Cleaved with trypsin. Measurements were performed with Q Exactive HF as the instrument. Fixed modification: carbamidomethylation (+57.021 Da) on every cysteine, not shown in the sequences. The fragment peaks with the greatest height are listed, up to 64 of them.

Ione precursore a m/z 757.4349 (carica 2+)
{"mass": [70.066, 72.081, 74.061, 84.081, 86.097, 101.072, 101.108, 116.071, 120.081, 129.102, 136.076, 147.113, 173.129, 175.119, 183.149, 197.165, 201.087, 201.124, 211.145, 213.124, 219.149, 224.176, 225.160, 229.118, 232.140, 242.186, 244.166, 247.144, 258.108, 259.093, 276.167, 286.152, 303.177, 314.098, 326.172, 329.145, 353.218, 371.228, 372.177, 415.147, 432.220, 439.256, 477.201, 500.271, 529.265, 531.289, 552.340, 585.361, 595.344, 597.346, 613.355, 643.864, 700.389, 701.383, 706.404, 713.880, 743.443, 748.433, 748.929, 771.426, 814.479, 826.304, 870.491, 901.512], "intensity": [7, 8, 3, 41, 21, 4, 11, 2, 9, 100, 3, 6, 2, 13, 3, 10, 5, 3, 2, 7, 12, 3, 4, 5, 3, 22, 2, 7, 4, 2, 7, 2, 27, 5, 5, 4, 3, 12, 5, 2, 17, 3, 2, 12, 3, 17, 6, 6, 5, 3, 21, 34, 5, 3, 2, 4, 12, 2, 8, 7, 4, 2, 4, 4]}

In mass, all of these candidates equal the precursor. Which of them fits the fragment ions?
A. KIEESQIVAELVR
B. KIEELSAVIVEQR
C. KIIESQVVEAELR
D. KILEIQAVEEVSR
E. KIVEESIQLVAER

B, peptide KIEELSAVIVEQR.

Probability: 99%
Explained peaks:
72.081	imm V
84.081	imm K-NH3
86.097	imm L/I
101.072	imm Q
101.108	a1
173.129	internal-LS-CO
175.119	y1
201.124	internal-LS
224.176	b2-H2O
225.160	b2-NH3
242.186	b2
258.108	internal-EQ
259.093	internal-EE
286.152	y2-NH3
303.177	y2
353.218	b3-H2O
371.228	b3
372.177	internal-IEE
432.220	y3
500.271	b4
531.289	y4
585.361	a5
595.344	b5-H2O
597.346	b11-H2O(2+)
613.355	b5
700.389	b6
743.443	y6
748.433	precursor-H2O(2+)
771.426	b7
814.479	y7
870.491	b8
901.512	y8
Probably mixed in: IDPLLEQQFKAGR (2+, m/z 757.92): b2 229.118, y2 232.140, b3 326.172, b4 439.256, b5 552.340, y6 706.404